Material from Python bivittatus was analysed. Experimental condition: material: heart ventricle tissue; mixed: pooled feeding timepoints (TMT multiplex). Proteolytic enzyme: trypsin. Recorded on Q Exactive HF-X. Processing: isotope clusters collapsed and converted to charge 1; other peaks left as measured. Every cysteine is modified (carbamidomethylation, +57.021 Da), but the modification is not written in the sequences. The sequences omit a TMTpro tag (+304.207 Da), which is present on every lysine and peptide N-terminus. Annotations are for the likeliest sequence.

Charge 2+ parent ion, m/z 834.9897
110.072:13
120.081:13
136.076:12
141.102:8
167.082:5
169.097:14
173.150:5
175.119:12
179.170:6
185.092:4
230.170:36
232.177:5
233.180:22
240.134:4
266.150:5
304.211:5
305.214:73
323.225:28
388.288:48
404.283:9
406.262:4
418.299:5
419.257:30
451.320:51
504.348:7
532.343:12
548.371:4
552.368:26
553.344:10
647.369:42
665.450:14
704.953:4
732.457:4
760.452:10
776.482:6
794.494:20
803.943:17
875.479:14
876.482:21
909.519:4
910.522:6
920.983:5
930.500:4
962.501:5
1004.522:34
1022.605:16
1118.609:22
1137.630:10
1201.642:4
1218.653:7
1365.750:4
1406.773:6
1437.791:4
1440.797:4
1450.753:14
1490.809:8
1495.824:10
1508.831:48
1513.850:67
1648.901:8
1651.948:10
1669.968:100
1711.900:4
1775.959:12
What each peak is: y_1+ at 451.320 | y_2+ at 552.368 | y_3+ at 665.450 | y_4+ at 794.494 | y_5+ at 909.519 | y_6+ at 1022.605 | y_7+ at 1137.630 | b_1+ at 419.257 | b_2+ at 532.343 | b_3+ at 647.369 | b_4+ at 760.452 | b_5+ at 875.479 | b_6+ at 1004.522 | b_8+ at 1218.653 | y_4-H2O+ at 776.482 | a_2+ at 504.348 | a_4+ at 732.457 | intact tag at 305.214
Plausible peptides:
#1 NIDLDEITK 0.99
Modified residues: only the fixed ones; Chemical formula: C61[13C]14H127N13[15N]4O24; Calculated monoisotopic mass: 1667.9591 Da; Precursor mass error: +3.4 ppm; Matched intensity: 36%; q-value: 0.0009; Species: Python bivittatus